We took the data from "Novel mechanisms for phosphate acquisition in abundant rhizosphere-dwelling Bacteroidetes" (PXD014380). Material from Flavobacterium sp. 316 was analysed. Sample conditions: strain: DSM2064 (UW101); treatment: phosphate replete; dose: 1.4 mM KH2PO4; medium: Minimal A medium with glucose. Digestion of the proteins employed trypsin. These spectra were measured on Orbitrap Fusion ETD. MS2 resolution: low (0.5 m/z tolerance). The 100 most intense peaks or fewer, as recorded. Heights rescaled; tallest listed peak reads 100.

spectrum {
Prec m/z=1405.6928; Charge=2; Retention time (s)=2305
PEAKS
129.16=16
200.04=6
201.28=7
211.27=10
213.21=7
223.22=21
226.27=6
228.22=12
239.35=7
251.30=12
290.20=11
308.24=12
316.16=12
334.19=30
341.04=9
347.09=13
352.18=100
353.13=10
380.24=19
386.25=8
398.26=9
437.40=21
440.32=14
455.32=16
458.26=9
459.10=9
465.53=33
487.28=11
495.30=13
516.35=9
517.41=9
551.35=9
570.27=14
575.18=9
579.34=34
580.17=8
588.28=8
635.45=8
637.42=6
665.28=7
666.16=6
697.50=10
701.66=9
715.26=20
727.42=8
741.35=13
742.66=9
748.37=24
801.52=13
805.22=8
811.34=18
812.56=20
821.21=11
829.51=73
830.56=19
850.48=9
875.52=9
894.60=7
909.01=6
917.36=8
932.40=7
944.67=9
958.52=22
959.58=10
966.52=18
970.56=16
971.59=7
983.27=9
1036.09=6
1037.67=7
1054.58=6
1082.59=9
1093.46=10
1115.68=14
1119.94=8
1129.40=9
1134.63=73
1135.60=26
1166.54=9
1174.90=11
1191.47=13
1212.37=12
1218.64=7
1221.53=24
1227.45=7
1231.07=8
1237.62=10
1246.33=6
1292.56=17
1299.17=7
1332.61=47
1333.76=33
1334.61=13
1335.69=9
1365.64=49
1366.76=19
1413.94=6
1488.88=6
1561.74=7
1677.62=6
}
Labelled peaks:
352.18  b3
1134.63  y10
829.51  y7
1332.61  b23++
579.34  b5
334.19  b3-H2O
1135.60  y10 M+1
958.52  b8-H2O
830.56  y7 M+1
811.34  b7-H2O
966.52  y8
129.16  y1-H2O
801.52  a7
959.58  b8-H2O M+1
353.13  b3 M+1
551.35  a5
580.17  b5 M+1
1037.67  y9
1561.74  b13
909.01  y16-H2O++
ID: LTHLNYSFYGTTYDPAHPENTKLK (90%)
Molecular formula: C129H188N32O39; Calculated mass: 2809.3711 Da; Error: -0.0 ppm; Intensity explained: 37%; Precursor neutral mass: 2809.371 Da